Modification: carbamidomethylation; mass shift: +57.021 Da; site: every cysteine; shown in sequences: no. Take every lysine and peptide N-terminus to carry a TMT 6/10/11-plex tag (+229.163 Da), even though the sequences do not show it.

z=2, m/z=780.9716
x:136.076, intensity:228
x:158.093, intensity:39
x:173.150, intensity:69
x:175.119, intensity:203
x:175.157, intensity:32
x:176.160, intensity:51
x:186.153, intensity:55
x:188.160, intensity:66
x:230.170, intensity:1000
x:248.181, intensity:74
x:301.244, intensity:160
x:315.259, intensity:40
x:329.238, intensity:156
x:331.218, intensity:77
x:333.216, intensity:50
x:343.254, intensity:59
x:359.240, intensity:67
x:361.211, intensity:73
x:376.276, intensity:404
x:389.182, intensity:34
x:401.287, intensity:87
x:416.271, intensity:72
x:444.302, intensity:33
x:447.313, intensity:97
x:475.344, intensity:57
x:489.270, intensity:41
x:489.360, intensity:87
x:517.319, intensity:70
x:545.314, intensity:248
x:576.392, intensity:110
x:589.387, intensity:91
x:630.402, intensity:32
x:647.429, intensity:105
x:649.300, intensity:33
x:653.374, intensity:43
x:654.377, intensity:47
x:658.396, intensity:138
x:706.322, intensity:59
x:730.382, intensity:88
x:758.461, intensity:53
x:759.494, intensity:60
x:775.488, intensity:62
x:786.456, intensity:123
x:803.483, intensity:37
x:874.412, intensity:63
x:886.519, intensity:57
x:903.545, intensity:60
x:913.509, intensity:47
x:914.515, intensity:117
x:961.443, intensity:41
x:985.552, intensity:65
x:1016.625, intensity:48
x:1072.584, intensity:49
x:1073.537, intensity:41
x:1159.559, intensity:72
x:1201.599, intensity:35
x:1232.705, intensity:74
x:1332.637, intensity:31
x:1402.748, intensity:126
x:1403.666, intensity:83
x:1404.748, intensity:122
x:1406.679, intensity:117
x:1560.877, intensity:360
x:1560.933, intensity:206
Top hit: VSELQQASLK (99%)
Calculated mass: 1559.9289 Da
Precursor mass error: -0.1 ppm
Explained intensity: 53%
Bonds covered: 9 of 9
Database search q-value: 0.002
Order not shown by the fragments: none
Peak identities: {"y1": 376.276, "y2": 489.360, "y3": 576.392, "y4": 647.429, "y5": 775.488, "y6": 903.545, "y7": 1016.625, "y9": 1232.705, "b1": 329.238, "b2": 416.271, "b3": 545.314, "b4": 658.396, "b5": 786.456, "b6": 914.515, "b7": 985.552, "b8": 1072.584, "y4-NH3": 630.402, "y5-NH3": 758.461, "y6-NH3": 886.519, "a1": 301.244, "a3": 517.319, "parent": 1560.933, "intact tag": 230.170}

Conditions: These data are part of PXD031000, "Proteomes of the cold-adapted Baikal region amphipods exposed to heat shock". Sample conditions: organism: Eulimnogammarus verrucosus; material: whole body; mixed conditions: heat shock (24.6 °C, 24 h), control 6 °C before and after exposition, pooled reference. The peptides come from proteins digested with trypsin. Mass spectrometer used: Q Exactive. Peaks come from MaxQuant's processed lists, in which most multiply charged fragments are given as 1+.